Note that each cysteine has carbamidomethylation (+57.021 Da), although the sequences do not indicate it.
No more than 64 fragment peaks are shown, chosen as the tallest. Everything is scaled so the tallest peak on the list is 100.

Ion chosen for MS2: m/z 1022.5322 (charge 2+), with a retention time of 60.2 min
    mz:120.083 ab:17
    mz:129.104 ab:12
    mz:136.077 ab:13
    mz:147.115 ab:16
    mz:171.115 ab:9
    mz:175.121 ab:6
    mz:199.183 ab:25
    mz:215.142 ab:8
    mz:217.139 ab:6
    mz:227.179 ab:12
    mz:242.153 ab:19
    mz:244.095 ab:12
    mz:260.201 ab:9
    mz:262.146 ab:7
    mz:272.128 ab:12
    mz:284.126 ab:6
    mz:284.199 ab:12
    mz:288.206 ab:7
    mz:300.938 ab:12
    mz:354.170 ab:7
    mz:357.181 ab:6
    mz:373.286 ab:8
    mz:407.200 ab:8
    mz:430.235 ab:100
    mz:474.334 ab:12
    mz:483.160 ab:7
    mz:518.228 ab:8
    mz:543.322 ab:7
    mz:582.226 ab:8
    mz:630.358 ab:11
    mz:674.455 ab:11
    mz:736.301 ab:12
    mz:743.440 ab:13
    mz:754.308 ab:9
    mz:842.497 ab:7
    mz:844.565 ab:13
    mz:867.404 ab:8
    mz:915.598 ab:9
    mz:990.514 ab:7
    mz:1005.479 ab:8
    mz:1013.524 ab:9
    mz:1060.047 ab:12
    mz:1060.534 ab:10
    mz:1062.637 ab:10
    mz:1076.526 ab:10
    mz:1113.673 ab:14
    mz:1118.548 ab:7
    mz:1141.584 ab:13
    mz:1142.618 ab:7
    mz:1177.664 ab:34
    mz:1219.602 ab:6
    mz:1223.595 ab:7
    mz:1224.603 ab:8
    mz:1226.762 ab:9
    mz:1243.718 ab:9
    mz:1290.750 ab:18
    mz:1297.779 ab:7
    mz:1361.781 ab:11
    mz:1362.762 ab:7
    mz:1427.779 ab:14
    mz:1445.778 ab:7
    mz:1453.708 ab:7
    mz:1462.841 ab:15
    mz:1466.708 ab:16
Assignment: VGDYM[Oxidation]TAIDM[Oxidation]AGLSLTLIK (confidence 99%)
Mods: oxidation on M5 and oxidation on M10; Formula: C89H150N20O30S2; Precursor mass error: +11.3 ppm; Share of listed intensity explained: 36%; Cleavages seen: 13 of 18; Organism: Carnobacterium maltaromaticum; Measured neutral mass: 2043.050 Da; Residues whose order the peaks leave open: V1-D3, Y4-M5, G12-L13, S14-L15
Marked peaks: 129.104: a2; 136.077: imm Y; 147.115: y1; 242.153: int. AGL; 260.201: y2; 272.128: b3; 373.286: y3; 474.334: y4; 483.160: int. GDYM[Oxidation]; 518.228: b5-CH4SO; 582.226: b5; 674.455: y6; 736.301: b7-H2O; 844.565: y8; 867.404: b8; 915.598: y9; 1013.524: p-H2O 2+; 1062.637: y10; 1177.664: y11; 1290.750: y12; 1361.781: y13; 1462.841: y14

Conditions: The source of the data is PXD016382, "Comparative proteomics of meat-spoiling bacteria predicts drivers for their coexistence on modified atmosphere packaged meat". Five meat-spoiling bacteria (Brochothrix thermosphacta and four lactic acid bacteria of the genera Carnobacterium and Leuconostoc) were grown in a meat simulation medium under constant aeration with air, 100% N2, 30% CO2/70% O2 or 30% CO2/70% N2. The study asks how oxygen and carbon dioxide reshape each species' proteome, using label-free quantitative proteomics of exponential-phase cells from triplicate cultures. Enzyme: trypsin. Acquisition details: instrument Q Exactive HF-X, fragmentation HCD.